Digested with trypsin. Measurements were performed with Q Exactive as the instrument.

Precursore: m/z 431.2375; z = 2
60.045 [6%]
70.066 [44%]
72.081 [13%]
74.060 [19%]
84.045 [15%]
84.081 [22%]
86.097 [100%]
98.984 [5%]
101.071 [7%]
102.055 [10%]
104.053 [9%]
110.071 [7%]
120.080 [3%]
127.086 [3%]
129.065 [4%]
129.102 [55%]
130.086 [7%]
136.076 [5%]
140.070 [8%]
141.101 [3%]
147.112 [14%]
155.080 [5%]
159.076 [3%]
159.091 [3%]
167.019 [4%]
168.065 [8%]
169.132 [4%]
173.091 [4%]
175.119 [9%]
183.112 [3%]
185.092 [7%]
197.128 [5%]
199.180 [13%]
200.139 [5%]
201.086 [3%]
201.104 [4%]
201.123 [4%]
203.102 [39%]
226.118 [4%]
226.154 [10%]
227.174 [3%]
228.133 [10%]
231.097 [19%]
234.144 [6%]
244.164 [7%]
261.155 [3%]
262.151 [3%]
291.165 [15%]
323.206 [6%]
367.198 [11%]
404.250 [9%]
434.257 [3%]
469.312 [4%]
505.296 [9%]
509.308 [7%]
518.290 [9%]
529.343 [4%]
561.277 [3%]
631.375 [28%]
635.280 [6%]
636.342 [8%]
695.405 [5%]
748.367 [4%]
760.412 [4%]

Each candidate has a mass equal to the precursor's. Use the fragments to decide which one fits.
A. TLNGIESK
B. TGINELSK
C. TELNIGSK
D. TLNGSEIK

TELNIGSK, labeled C. Totals of matched b and y ions: 3 for A, 4 for B, 8 for C and 2 for D.

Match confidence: 0.99
Explained peaks:
60.045	immonium S
74.060	a1
84.045	immonium E-H2O
84.081	immonium K-NH3
86.097	immonium L/I
102.055	immonium E
129.102	y1-H2O
130.086	y1-NH3
147.112	y1
203.102	a2
231.097	b2
234.144	y2
291.165	y3
404.250	y4
518.290	y5
631.375	y6
760.412	y7